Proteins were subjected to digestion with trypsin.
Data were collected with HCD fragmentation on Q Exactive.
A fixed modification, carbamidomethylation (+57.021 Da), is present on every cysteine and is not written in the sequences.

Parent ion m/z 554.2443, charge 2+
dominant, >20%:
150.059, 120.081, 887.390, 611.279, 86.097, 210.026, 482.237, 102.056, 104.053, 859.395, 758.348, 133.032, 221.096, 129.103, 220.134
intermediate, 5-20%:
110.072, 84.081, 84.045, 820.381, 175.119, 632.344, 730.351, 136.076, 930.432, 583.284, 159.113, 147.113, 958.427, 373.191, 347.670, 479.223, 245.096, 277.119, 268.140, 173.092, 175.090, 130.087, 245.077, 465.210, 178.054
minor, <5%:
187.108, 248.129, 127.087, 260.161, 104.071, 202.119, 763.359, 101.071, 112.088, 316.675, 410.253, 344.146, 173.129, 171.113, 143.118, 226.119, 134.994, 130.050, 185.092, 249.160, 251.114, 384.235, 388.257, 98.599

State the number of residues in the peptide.
9 residues in total.

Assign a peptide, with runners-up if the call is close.
(pyro)-QRVDEFEAM
Match confidence: 99%

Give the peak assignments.
150.06 -> y1 | 221.10 -> y2 | 268.14 -> b2 | 482.24 -> b4 | 611.28 -> b5 | 758.35 -> b6 | 887.39 -> b7 | 958.43 -> b8 | 251.11 -> b2-NH3 | 465.21 -> b4-NH3 | 84.05 -> a1 | 583.28 -> a5 | 730.35 -> a6 | 859.40 -> a7 | 930.43 -> a8 | 245.08 -> DE internal | 277.12 -> EF internal | 344.15 -> VDE internal | 101.07 -> immonium Q | 102.06 -> immonium E | 104.05 -> immonium M | 112.09 -> immonium R-NH3 | 120.08 -> immonium F

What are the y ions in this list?
y1 and y2.

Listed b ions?
b2, b4, b5, b6, b7 and b8.

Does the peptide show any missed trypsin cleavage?
1, namely after R2.

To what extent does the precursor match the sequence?
The theoretical value, m/z 554.2424, yields a relative error of +3.4 ppm.